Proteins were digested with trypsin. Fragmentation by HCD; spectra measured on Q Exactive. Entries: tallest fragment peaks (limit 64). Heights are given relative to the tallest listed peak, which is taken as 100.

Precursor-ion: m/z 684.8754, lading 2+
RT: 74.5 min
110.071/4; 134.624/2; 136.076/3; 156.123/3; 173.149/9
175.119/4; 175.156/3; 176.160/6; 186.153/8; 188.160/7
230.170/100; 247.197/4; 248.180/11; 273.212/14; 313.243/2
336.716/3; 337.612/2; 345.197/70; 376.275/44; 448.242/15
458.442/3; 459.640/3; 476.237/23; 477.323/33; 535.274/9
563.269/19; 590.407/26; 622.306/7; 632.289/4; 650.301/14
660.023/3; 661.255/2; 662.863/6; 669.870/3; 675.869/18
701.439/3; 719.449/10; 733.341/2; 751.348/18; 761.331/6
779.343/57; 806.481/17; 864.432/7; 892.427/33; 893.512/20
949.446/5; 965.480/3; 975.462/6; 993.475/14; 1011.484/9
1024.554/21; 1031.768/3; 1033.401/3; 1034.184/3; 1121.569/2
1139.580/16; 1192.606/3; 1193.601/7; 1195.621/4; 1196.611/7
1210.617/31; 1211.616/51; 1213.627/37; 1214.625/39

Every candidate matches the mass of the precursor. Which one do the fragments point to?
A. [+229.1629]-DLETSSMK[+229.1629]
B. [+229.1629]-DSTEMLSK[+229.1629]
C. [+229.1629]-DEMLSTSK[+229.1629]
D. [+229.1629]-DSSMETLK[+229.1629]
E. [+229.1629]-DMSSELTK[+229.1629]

Best fit: E
The matched b and y ions number 4 for A, 4 for B, 4 for C, 8 for D and 14 for E.

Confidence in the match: 0.99
Peak identities: 376.28 -> y1 | 477.32 -> y2 | 590.41 -> y3 | 719.45 -> y4 | 806.48 -> y5 | 893.51 -> y6 | 1024.55 -> y7 | 345.20 -> b1 | 476.24 -> b2 | 563.27 -> b3 | 650.30 -> b4 | 779.34 -> b5 | 892.43 -> b6 | 993.48 -> b7 | 701.44 -> y4-H2O | 632.29 -> b4-H2O | 761.33 -> b5-H2O | 975.46 -> b7-H2O | 448.24 -> a2 | 535.27 -> a3 | 622.31 -> a4 | 751.35 -> a5 | 864.43 -> a6 | 965.48 -> a7 | 675.87 -> p-H2O^2 | 230.17 -> intact tag